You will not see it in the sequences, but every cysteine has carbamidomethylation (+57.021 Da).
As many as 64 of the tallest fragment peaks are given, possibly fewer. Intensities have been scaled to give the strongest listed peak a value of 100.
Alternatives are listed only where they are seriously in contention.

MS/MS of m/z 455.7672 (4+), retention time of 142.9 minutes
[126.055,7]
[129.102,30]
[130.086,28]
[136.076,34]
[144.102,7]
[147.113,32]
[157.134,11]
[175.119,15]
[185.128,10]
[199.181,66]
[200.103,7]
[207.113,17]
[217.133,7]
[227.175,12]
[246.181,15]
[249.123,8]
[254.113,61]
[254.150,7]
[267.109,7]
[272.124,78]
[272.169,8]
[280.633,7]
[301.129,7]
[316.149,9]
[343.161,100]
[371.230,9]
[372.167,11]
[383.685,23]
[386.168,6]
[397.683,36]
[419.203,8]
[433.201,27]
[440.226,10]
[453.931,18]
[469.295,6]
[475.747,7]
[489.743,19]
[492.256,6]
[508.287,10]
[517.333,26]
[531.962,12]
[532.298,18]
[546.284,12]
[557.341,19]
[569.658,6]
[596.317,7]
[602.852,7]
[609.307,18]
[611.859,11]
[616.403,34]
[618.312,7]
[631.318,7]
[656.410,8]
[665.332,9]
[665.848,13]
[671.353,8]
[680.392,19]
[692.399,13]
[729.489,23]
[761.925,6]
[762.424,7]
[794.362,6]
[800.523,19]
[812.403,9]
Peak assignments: y1+ +K 147.113, y2+ +V 246.181, y5+ +GTL 517.333, y6+ +V 616.403, y7+ +L 729.489, y8+ +A 800.523, y9++ +H 469.295, y12++ +EVG 611.859, y13++ +H 680.392, y13+++ 453.931, y14++ +Y 761.925, y14+++ 508.287, y15+++ +A 531.962, y16+++ +I 569.658, b2+ +LI 227.175, b10++ 546.284, y1-H2O+ 129.102, y1-NH3+ 130.086, y12-H2O++ 602.852, a2+ 199.181, int(LVGT) 371.230, int(AYH) 372.167, immonium Y 136.076, y15+++ 13C 532.298, y14++ 13C 762.424
Peptide matches:
1) LIAYHEVGHALVGTLVK 0.65
2) LIAYHEVGHAIVGTLVK 0.35
Precursor neutral mass: 1819.040 Da

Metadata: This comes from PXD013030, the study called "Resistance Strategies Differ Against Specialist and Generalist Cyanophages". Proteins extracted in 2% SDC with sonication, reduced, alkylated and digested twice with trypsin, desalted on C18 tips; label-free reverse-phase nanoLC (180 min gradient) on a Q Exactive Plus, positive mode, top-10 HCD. Conditions of this sample: organism: Synechococcus; treatment: cyanophage infection. The enzyme used for digestion was trypsin. These are HCD spectra.